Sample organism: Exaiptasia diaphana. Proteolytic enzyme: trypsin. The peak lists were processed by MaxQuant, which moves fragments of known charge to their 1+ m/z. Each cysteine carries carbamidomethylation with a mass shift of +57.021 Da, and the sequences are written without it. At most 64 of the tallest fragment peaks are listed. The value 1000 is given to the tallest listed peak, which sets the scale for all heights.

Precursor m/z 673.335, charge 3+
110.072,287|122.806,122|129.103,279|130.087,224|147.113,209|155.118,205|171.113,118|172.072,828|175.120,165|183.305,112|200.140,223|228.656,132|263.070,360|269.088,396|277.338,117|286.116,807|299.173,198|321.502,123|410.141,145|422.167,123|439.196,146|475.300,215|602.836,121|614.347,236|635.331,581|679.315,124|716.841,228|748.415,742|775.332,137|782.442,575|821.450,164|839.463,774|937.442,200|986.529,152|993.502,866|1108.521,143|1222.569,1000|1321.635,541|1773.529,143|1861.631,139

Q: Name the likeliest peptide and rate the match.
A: NGNIGIQVNDNMICATKR
Estimated probability: 0.99

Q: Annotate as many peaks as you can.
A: 171.113: internal-IG, 172.072: b2+, 175.120: y1+, 269.088: b3-NH3+, 286.116: b3+, 299.173: internal-GIQ, 439.196: b5-NH3+, 475.300: y4+, 635.331: y5+, 716.841: y12-NH3++, 748.415: y6+, 993.502: y8+, 1108.521: y9+, 1222.569: y10+, 1321.635: y11+

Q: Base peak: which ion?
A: The signal at m/z 1222.569 is annotated y10+: the last 10 residues (NDNMICATKR), charge 1+.